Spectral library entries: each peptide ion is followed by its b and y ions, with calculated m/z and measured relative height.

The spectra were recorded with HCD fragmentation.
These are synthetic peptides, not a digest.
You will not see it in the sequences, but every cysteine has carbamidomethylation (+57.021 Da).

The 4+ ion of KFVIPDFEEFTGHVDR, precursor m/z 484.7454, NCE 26
peak 488.323 I=100 <b4>
peak 700.403 I=62 <b6>
peak 480.730 I=54 <y8++>
peak 483.553 I=54 <y12+++>
peak 545.252 I=41 <y9++>
peak 416.209 I=38 <y7++>
peak 618.786 I=36 <y10++>
peak 583.295 I=31 <y5>
peak 684.342 I=30 <y6>
peak 342.675 I=25 <y6++>
peak 375.239 I=24 <b3>
peak 676.299 I=21 <y11++>
peak 724.826 I=17 <y12++>
peak 831.411 I=17 <y7>
peak 292.151 I=14 <y5++>
peak 847.471 I=14 <b7>
peak 412.860 I=13 <y10+++>
peak 389.214 I=12 <y3>
peak 175.119 I=11 <y1>
peak 526.273 I=11 <y4>
peak 960.453 I=10 <y8>
peak 290.146 I=8 <y2>
peak 263.640 I=6 <y4++>
peak 276.171 I=3 <b2>
peak 277.808 I=2 <y7+++>
peak 293.192 I=2 <b5++>
peak 585.376 I=2 <b5>
peak 976.514 I=2 <b8>
peak 1089.496 I=2 <y9>

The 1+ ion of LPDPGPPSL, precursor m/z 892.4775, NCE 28
peak 567.314 I=100 <y6>
peak 413.239 I=62 <y4>
peak 779.393 I=21 <y8>
peak 682.341 I=14 <y7>
peak 470.261 I=9 <y5>
peak 480.245 I=7 <b5>
peak 577.298 I=6 <b6>
peak 761.383 I=6 <b8>
peak 316.187 I=3 <y3>
peak 326.171 I=3 <b3>
peak 423.224 I=3 <b4>
peak 211.144 I=2 <b2>
peak 674.351 I=1 <b7>

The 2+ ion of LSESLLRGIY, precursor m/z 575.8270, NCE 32
peak 950.531 I=100 <y8>
peak 1037.563 I=94 <y9>
peak 821.488 I=82 <y7>
peak 201.123 I=55 <b2>
peak 621.372 I=47 <y5>
peak 182.081 I=41 <y1>
peak 856.489 I=33 <b8>
peak 508.288 I=25 <y4>
peak 734.456 I=25 <y6>
peak 969.573 I=17 <b9>
peak 799.467 I=9 <b7>
peak 330.166 I=5 <b3>
peak 417.198 I=5 <b4>
peak 428.748 I=3 <b8++>

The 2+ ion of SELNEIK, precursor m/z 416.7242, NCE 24
peak 616.366 I=100 <y5>
peak 217.082 I=50 <b2>
peak 503.282 I=21 <y4>
peak 260.197 I=11 <y2>
peak 745.409 I=8 <y6>
peak 147.113 I=7 <y1>
peak 389.239 I=3 <y3>
peak 308.687 I=2 <y5++>
peak 330.166 I=2 <b3>
peak 573.251 I=2 <b5>

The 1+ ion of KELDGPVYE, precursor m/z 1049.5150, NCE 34
peak 486.256 I=100 <b4>
peak 311.124 I=80 <y2>
peak 739.398 I=57 <b7>
peak 371.229 I=48 <b3>
peak 902.462 I=41 <b8>
peak 507.245 I=37 <y4>
peak 543.277 I=35 <b5>
peak 564.266 I=32 <y5>
peak 258.145 I=20 <b2>
peak 640.330 I=11 <b6>
peak 792.377 I=8 <y7>
peak 148.060 I=3 <y1>

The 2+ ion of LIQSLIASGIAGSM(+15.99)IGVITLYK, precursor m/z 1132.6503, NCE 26
peak 1268.692 I=100 <y12>
peak 1197.655 I=73 <y11>
peak 1438.797 I=67 <y14>
peak 1525.829 I=67 <y15>
peak 1596.867 I=67 <y16>
peak 555.350 I=42 <b5>
peak 524.308 I=41 <y4>
peak 1709.951 I=36 <y17>
peak 668.434 I=32 <b6>
peak 1381.776 I=28 <y13>
peak 637.392 I=26 <y5>
peak 739.471 I=25 <b7>
peak 996.609 I=25 <b10>
peak 793.482 I=24 <y7>
peak 1140.633 I=22 <y10>
peak 310.176 I=21 <y2>
peak 883.525 I=13 <b9>
peak 1067.646 I=12 <b11>
peak 423.260 I=10 <y3>
peak 1053.601 I=10 <y9>
peak 442.266 I=9 <b4>
peak 147.113 I=7 <y1>

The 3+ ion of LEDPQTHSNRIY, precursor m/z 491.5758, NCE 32
peak 558.283 I=100 <y9++>
peak 615.797 I=25 <y10++>
peak 890.448 I=23 <y7>
peak 652.341 I=21 <y5>
peak 789.400 I=21 <y6>
peak 680.318 I=15 <y11++>
peak 243.134 I=14 <b2>
peak 445.728 I=6 <y7++>
peak 395.204 I=5 <y6++>
peak 565.309 I=5 <y4>
peak 1018.506 I=5 <y8>
peak 358.161 I=4 <b3>
peak 509.757 I=4 <y8++>
peak 182.081 I=3 <y1>
peak 589.781 I=3 <b10++>
peak 451.266 I=2 <y3>
peak 1115.559 I=2 <y9>

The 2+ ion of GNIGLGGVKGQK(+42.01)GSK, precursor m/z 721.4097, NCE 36
peak 987.558 I=100 <y10>
peak 646.352 I=83 <y6>
peak 172.072 I=76 <b2>
peak 1157.664 I=60 <y12>
peak 774.447 I=56 <y7>
peak 579.336 I=47 <y12++>
peak 494.283 I=36 <y10++>
peak 342.177 I=35 <b4>
peak 461.272 I=31 <y4>
peak 635.878 I=27 <y13++>
peak 930.537 I=27 <y9>
peak 291.166 I=24 <y3>
peak 285.156 I=23 <b3>
peak 1100.642 I=22 <y11>
peak 550.825 I=19 <y11++>
peak 147.113 I=12 <y1>
peak 234.145 I=11 <y2>
peak 873.515 I=10 <y8>
peak 589.330 I=9 <y5>
peak 465.772 I=5 <y9++>
peak 387.727 I=4 <y7++>
peak 455.261 I=4 <b5>
peak 1270.748 I=4 <y13>
peak 668.373 I=3 <b8>
peak 692.899 I=3 <y14++>
peak 981.548 I=3 <b11>
peak 853.489 I=1 <b10>
peak 1208.675 I=1 <b13>

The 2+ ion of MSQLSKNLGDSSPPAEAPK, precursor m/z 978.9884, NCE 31
peak 244.166 I=100 <y2>
peak 709.388 I=95 <y7>
peak 1055.500 I=51 <y11>
peak 315.203 I=42 <y3>
peak 347.138 I=40 <b3>
peak 883.452 I=35 <y9>
peak 1282.627 I=35 <y13>
peak 789.392 I=23 <b7>
peak 902.476 I=23 <b8>
peak 1168.584 I=23 <y12>
peak 460.222 I=21 <b4>
peak 612.335 I=19 <y6>
peak 796.420 I=16 <y8>
peak 1497.754 I=16 <y15>
peak 547.254 I=14 <b5>
peak 1074.525 I=14 <b10>
peak 1248.589 I=14 <b12>
peak 147.113 I=12 <y1>
peak 1410.722 I=12 <y14>
peak 444.245 I=9 <y4>
peak 675.349 I=9 <b6>
peak 749.381 I=9 <y15++>
peak 998.479 I=9 <y10>
peak 705.865 I=7 <y14++>
peak 805.923 I=7 <y16++>
peak 913.468 I=7 <y18++>
peak 869.952 I=5 <y17++>
peak 1610.838 I=2 <y16>
peak 1713.811 I=2 <b17>

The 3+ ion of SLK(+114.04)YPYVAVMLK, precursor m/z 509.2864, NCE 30
peak 561.343 I=100 <y5>
peak 660.411 I=77 <y6>
peak 920.527 I=37 <y8>
peak 490.306 I=33 <y4>
peak 147.113 I=31 <y1>
peak 606.325 I=30 <b4>
peak 866.441 I=30 <b6>
peak 391.237 I=29 <y3>
peak 443.261 I=23 <b3>
peak 823.475 I=21 <y7>
peak 260.197 I=19 <y2>
peak 460.767 I=17 <y8++>
peak 201.123 I=15 <b2>
peak 703.377 I=15 <b5>
peak 542.299 I=8 <y9++>
peak 352.192 I=7 <b5++>
peak 663.368 I=7 <y10++>
peak 330.709 I=4 <y6++>
peak 433.724 I=3 <b6++>
peak 1083.591 I=3 <y9>
peak 222.134 I=2 <b3++>
peak 518.777 I=2 <b8++>

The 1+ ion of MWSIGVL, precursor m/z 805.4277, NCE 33
peak 318.127 I=100 <b2>
peak 405.159 I=85 <b3>
peak 575.265 I=19 <b5>
peak 231.170 I=12 <y2>
peak 674.333 I=11 <b6>
peak 401.276 I=8 <y4>
peak 288.192 I=7 <y3>
peak 132.102 I=4 <y1>